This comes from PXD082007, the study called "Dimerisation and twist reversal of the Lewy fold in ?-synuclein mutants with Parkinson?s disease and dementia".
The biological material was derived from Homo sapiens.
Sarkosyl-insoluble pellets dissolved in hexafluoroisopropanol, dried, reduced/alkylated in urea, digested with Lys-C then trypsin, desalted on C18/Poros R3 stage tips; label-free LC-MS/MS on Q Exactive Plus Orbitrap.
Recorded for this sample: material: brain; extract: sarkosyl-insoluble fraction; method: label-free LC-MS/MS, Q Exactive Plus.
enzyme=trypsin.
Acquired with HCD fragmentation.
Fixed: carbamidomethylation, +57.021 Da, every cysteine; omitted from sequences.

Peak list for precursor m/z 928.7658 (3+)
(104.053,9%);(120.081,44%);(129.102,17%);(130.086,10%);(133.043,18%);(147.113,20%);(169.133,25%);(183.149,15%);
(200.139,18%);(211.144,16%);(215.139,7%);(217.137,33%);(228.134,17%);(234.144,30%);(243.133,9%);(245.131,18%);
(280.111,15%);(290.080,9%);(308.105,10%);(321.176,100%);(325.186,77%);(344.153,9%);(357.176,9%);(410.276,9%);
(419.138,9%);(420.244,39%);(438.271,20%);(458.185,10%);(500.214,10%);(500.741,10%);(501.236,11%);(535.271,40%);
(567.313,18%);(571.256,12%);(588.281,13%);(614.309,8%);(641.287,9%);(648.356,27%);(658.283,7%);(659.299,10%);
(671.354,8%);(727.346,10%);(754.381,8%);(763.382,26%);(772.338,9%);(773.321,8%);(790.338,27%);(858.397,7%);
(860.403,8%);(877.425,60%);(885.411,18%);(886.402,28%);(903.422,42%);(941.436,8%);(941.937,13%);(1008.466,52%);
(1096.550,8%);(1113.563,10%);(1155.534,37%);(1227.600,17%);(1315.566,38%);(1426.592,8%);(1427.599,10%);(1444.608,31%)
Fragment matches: 147.113 = y1, 234.144 = y2, 321.176 = y3, 420.244 = y4, 535.271 = y5, 648.356 = y6, 763.382 = y7, 877.425 = y8, 1008.466 = y9, 1155.534 = y10, 1315.566 = y11, 658.283 = y11++, 1444.608 = y12, 941.436 = y16++, 245.131 = b2, 588.281 = b6, 790.338 = b8, 903.422 = b9, 1113.563 = b11, 1227.600 = b12, 129.102 = y1-H2O, 130.086 = y1-NH3, 860.403 = y8-NH3, 1426.592 = y12-H2O, 500.214 = b5-NH3, 571.256 = b6-NH3, 885.411 = b9-H2O, 886.402 = b9-NH3, 217.137 = a2, 183.149 = internal-LP-CO, 200.139 = internal-LN-CO, 211.144 = internal-LP, 215.139 = internal-IE-CO, 228.134 = internal-LN, 243.133 = internal-IE, 280.111 = internal-CF-CO, 290.080 = internal-EC, 308.105 = internal-CF, 325.186 = internal-PLN, 344.153 = internal-SANA, 357.176 = internal-NIE, 438.271 = internal-LPLN, 458.185 = internal-NDLD, 567.313 = internal-PLNIE, 727.346 = internal-PLNIEC, 104.053 = M immonium, 120.081 = F immonium, 133.043 = C(cam) immonium, 941.937 = y16++ M+1, 1427.599 = y12-H2O M+1
Suggested sequence: LMSANASDLPLNIECFMNDLDVSSK
Confidence in the match: 99%
Share of listed intensity explained: 89%; Bond coverage: 18 of 24; Protein's organism: Homo sapiens; Observed mass: 2783.276 Da